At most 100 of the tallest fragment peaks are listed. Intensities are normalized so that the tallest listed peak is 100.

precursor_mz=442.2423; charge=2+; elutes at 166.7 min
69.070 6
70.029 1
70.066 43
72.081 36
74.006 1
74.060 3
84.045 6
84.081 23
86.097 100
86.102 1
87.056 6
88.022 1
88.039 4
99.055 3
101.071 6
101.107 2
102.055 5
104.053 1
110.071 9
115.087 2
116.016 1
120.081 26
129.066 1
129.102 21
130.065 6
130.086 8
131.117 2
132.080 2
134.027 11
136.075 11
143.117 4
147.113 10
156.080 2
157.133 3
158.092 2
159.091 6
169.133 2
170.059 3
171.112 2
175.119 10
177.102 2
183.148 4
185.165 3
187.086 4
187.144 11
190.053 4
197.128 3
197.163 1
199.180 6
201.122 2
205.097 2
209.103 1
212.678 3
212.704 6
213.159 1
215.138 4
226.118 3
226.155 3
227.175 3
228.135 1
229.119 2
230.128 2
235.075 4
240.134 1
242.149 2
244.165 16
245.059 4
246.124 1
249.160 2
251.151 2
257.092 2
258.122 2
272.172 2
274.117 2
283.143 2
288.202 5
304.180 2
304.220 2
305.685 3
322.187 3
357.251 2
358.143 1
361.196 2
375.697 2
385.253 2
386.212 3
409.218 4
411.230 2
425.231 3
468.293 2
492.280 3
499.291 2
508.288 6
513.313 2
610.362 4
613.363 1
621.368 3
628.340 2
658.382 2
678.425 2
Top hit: WSPQIPR
Probability correct: 95%
Other candidates: none
Share of listed intensity explained: 33%
Cleavages seen: 5 of 6
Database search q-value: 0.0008
Precursor neutral mass: 882.470 Da
Stretches of unproven order: W1-S2
Interpreted peaks: imm(P) = 70.07, imm(Q-NH3) = 84.05, imm(L/I) = 86.10, imm(Q) = 101.07, y1-NH3+ = 158.09, imm(W) = 159.09, y1+ = 175.12, a2+ = 246.12, y2+ = 272.17, b2+ = 274.12, y5++ = 305.69, y3+ = 385.25, y4+ = 513.31, y5+ = 610.36

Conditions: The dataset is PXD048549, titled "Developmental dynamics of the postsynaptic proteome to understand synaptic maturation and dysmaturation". The study covers Callithrix jacchus and Mus musculus. Conditions of this sample: health: normal; time: adult; extract: postsynaptic density fraction. The enzyme used for digestion was trypsin. Instrument: Q Exactive HF-X (fragmentation by HCD).